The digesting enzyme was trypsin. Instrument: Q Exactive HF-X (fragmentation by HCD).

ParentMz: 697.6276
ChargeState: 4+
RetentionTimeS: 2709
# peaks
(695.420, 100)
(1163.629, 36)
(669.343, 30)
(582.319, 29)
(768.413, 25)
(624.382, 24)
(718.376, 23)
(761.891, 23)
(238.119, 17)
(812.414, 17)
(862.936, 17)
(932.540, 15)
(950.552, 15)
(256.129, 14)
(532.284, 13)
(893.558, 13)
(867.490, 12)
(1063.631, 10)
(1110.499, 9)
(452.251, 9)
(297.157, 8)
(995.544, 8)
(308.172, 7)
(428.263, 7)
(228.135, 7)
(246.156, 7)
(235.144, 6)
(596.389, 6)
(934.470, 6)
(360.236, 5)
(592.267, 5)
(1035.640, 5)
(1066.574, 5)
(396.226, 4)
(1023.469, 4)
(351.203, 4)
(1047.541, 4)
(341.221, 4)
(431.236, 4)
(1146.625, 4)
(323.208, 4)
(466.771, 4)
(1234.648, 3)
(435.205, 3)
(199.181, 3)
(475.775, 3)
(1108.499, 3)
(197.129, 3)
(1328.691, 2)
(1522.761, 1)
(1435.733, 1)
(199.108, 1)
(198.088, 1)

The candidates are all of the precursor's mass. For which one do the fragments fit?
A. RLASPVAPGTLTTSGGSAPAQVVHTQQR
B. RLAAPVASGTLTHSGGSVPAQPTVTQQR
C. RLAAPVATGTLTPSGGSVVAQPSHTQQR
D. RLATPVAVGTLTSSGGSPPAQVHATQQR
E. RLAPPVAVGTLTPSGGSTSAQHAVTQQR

Final answer: A, RLASPVAPGTLTTSGGSAPAQVVHTQQR. b and y ions that find a matching peak: 21 for A, 2 for B, 3 for C, 2 for D and 2 for E.

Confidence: 99%
Assigned peaks:
- 695.42: b7
- 1163.63: y10
- 669.34: y5
- 582.32: y10++
- 768.41: y6
- 624.38: b6
- 718.38: y14++
- 761.89: y15++
- 238.12: int(ASP-H2O)
- 812.41: y16++
- 862.94: y17++
- 932.54: b10-H2O
- 950.55: b10
- 256.13: int(ASP)
- 532.28: y4
- 867.49: y7
- 1063.63: b11
- 297.16: int(PAQ)
- 995.54: y8
- 428.26: b4
- 228.14: int(QV)
- 596.39: a6
- 1066.57: y9
- 396.23: int(PAQV)
- 431.24: y3
- 466.77: b10-H2O++
- 475.78: b10++
- 197.13: int(PV)
- 1522.76: y15
- 1435.73: y14